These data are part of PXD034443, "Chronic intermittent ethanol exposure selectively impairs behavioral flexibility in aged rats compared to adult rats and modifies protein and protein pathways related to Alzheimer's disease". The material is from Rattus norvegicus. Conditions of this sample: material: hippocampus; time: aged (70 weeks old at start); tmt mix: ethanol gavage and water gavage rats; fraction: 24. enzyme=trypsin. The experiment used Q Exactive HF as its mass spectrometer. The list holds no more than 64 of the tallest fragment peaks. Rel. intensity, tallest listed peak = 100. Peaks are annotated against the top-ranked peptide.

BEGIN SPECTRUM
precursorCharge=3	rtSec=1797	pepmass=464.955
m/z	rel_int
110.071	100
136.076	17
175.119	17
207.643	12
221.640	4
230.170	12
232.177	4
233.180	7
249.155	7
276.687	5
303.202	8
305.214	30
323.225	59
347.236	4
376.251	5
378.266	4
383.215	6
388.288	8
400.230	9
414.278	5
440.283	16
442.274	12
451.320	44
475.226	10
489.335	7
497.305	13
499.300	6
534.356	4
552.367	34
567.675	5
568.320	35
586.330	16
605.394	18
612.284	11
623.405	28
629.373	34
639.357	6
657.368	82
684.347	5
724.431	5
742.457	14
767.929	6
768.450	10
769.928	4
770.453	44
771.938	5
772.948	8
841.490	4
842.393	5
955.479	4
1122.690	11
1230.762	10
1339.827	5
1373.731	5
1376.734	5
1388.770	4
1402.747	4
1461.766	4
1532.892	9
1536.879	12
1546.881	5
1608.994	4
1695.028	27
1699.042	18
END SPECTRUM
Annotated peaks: 276.687 [y2++], 303.202 [y3-H2O++], 305.214 [cleaved tag], 400.230 [b4+], 451.320 [y1+], 499.300 [b5+], 534.356 [y2-H2O+], 552.367 [y2+], 568.320 [b6-H2O+], 586.330 [b6+], 605.394 [y3-H2O+], 623.405 [y3+], 629.373 [a7+], 639.357 [b7-H2O+], 657.368 [b7+], 742.457 [a8+], 770.453 [b8+], 841.490 [b9+]
Best hit: RTAAVSAIATK[TMTpro] (confidence 99%)
Modified residues: a TMTpro tag on K11 | Formula: C54[13C]7H110N16[15N]2O18 | Calculated mass: 1391.8421 Da | Protein's organism: Rattus norvegicus | Residues whose order the peaks leave open: R1-A4